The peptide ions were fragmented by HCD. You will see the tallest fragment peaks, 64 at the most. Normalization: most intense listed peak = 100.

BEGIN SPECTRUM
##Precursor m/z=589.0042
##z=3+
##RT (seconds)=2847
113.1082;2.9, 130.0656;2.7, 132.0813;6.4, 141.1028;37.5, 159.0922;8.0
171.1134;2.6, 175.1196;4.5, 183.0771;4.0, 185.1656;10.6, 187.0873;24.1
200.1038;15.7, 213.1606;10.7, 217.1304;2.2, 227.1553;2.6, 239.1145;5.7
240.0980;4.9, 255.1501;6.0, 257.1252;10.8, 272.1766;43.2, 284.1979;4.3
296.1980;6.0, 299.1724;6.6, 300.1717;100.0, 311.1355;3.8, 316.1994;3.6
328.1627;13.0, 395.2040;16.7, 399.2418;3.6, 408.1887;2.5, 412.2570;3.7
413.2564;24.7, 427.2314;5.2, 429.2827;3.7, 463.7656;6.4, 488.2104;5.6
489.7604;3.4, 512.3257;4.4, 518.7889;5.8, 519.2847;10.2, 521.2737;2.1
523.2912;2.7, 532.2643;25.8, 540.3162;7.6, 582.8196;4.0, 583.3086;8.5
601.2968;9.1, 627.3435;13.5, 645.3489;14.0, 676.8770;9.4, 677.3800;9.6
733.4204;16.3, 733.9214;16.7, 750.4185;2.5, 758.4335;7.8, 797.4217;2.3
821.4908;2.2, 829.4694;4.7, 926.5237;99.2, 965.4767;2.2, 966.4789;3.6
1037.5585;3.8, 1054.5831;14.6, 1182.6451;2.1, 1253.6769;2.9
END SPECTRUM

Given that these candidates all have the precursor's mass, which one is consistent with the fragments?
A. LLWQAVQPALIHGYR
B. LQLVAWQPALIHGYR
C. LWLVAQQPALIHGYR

Candidate C. The b and y ions that match come to 11 for A, 9 for B and 17 for C.

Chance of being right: 99%
Peak annotations: 175.1196 -> y1+; 395.2040 -> y3+; 532.2643 -> y4+; 645.3489 -> y5+; 758.4335 -> y6+; 829.4694 -> y7+; 926.5237 -> y8+; 463.7656 -> y8++; 1054.5831 -> y9+; 1182.6451 -> y10+; 1253.6769 -> y11+; 627.3435 -> y11++; 676.8770 -> y12++; 733.4204 -> y13++; 300.1717 -> b2+; 413.2564 -> b3+; 512.3257 -> b4+; 1037.5585 -> y9-NH3+; 519.2847 -> y9-NH3++; 583.3086 -> y10-NH3++; 272.1766 -> a2+; 171.1134 -> internal-VA; 185.1656 -> internal-LV-CO; 200.1038 -> internal-AQ; 213.1606 -> internal-LV; 257.1252 -> internal-QQ; 284.1979 -> internal-LVA; 299.1724 -> internal-VAQ; 328.1627 -> internal-AQQ; 399.2418 -> internal-WLV; 412.2570 -> internal-LVAQ; 427.2314 -> internal-VAQQ; 159.0922 -> Imm-W; 677.3800 -> y12++ iso1; 733.9214 -> y13++ iso1